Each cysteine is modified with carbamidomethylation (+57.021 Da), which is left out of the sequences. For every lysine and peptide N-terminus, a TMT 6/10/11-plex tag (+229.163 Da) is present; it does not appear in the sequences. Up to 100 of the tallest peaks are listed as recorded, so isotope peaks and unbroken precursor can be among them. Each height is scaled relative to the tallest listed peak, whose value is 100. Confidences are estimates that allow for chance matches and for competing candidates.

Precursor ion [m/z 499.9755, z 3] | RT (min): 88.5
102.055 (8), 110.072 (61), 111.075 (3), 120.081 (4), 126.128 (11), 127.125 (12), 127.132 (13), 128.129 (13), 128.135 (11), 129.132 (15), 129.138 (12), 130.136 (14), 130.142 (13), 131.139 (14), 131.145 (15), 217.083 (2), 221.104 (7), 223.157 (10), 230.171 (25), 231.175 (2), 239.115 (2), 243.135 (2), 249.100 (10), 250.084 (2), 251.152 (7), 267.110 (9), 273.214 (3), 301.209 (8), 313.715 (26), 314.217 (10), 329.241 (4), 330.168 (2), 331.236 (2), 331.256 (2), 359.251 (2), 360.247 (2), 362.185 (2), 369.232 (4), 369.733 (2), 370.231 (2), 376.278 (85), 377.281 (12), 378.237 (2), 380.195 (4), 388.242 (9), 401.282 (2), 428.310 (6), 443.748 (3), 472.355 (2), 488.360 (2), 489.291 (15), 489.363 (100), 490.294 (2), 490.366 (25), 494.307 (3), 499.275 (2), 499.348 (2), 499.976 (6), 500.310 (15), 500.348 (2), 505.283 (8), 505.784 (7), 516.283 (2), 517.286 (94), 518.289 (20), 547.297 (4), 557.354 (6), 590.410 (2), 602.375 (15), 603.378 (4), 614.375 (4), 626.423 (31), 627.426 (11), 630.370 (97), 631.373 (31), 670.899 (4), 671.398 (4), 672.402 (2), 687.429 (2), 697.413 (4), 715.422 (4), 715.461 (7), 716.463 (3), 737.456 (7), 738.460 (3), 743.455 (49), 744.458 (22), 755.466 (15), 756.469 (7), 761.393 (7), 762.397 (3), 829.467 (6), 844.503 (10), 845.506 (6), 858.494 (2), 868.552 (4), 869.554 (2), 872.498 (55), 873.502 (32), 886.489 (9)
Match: ASELLEHLK
Reliability: almost certain, 99%
Mods: only the fixed ones | Precursor mass error: +5.2 ppm | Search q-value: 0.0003 | Taxon: Desulfitobacterium hafniense | Observed mass: 1496.905 Da | Order taken from the database: none
Marked peaks: immonium E 102.055 | immonium H 110.072 | immonium H isotope 111.075 | reporter 126.128 | reporter 127.125 | reporter 127.132 | reporter 128.129 | reporter 128.135 | reporter 129.132 | reporter 129.138 | reporter 130.136 | reporter 130.142 | reporter 131.139 | reporter 131.145 | internal SE 217.083 | internal HL-CO 223.157 | whole tag 230.171 | whole tag isotope 231.175 | internal EH-CO 239.115 | internal EL 243.135 | internal EH-H2O 249.100 | internal HL 251.152 | internal EH 267.110 | a1+ 273.214 | b1+ 301.209 | y3++ 313.715 | y3++ isotope 314.217 | internal SEL 330.168 | y1-NH3+ 359.251 | a2+ 360.247 | internal LEH-H2O 362.185 | y4-H2O++ 369.232 | y4-H2O++ isotope 369.733 | y4-H2O++ 2nd isotope 370.231 | y1+ 376.278 | y1+ isotope 377.281 | y4++ 378.237 | internal LEH 380.195 | b2+ 388.242 | a3+ 489.291 | y2+ 489.363 | a3+ isotope 490.294 | y2+ isotope 490.366 | parent+++ 499.976 | b7++ 505.283 | b7++ isotope 505.784 | b3+ 517.286 | b3+ isotope 518.289 | a4+ 602.375 | a4+ isotope 603.378 | y3+ 626.423 | y3+ isotope 627.426 | b4+ 630.370 | b4+ isotope 631.373 | a5+ 715.461 | a5+ isotope 716.463 | y4-H2O+ 737.456 | y4-H2O+ isotope 738.460 | b5+ 743.455 | b5+ isotope 744.458 | y4+ 755.466 | y4+ isotope 756.469 | a6+ 844.503 | a6+ isotope 845.506 | y5+ 868.552 | y5+ isotope 869.554 | b6+ 872.498 | b6+ isotope 873.502

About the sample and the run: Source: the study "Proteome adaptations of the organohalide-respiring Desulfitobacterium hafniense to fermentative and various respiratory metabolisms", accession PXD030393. The sample was obtained from Desulfitobacterium hafniense DCB-2. Conditions of this sample: strain: DCB-2; material: cells; extract: OFF-Gel peptide fraction; fraction: 05. Cleavage enzyme: trypsin. Setup: Orbitrap Fusion Lumos, HCD.